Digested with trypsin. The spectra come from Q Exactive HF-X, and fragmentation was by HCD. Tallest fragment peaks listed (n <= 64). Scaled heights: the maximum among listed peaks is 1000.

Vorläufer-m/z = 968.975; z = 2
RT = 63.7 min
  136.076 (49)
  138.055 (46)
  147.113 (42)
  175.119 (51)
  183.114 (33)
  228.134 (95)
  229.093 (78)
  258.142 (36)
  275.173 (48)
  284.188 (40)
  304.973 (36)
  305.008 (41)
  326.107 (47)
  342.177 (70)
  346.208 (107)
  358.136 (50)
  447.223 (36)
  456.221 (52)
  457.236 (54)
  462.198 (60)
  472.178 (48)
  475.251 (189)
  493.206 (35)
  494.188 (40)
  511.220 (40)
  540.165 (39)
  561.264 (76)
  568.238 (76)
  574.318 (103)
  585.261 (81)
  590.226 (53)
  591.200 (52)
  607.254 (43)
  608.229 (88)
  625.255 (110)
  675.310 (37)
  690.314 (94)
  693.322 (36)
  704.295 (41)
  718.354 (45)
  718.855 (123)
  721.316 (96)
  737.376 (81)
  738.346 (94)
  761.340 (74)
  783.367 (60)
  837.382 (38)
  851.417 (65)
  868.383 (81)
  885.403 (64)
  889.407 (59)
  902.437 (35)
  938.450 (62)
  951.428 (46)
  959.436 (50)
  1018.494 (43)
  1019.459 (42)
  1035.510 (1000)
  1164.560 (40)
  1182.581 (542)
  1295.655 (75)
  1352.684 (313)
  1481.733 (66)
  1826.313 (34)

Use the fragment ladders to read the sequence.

Given a precursor m/z of 968.975 and a charge of 2+, the neutral mass equals 1935.935 Da.

y series, C-terminal residue first, counted from water plus a proton (19.018):
y1 147.113: +128.095 = K
y2 275.173: +128.060 = Q
y3 346.208: +71.035 = A
y4 475.251: +129.043 = E
y5 574.318: +99.067 = V
y6 737.376: +163.058 = Y
y7 851.417: +114.041 = N
y8 938.450: +87.033 = S
y9 1035.510: +97.060 = P
y10 1182.581: +147.071 = F
y11 1295.655: +113.074 = L/I
y12 1352.684: +57.029 = G
y13 1481.733: +129.049 = E
Gap between the last y ion and the whole peptide (MH+): 455.21 = residues left unassigned

b series read N-terminus first; origin at a proton (1.007):
b2 228.134: +227.127 = perhaps A + R, or L/I + N, or Q + V (order unknown)
b3 342.177: +114.043 = N
b4 456.221: +114.044 = N
b5 585.261: +129.040 = E
b? 902.437: +317.176 = residues left unassigned

What the steps support is {227.127}NNEGLFPSNYVEAQK; they leave the rest open. L = Leu or Ile.

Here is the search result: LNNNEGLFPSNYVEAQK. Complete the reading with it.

The gap of 227.127 is LN, calculated 227.127.
Peptide mass: 1935.933 Da (calculated).

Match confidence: very high, 99%
Ion assignments: {"y9": 1035.51, "y10": 1182.58, "y12": 1352.68, "y4": 475.25, "b6-NH3": 625.26, "y3": 346.21, "y5": 574.32, "b2": 228.13, "internal-PSNYVE": 690.31, "b7-NH3": 738.35, "y6": 737.38, "b5": 585.26, "internal-NN": 229.09, "b5-NH3": 568.24, "internal-PSNYV": 561.26, "y11": 1295.66, "b3": 342.18, "y13": 1481.73, "y7": 851.42, "b8-NH3": 885.40, "y8": 938.45, "internal-PSNY": 462.20, "y4-H2O": 457.24, "b4": 456.22, "internal-NNE": 358.14, "imm Y": 136.08, "internal-NNNE": 472.18, "y2": 275.17, "y1": 147.11, "y10-H2O": 1164.56, "internal-EGLF": 447.22, "y2-NH3": 258.14, "b8": 902.44}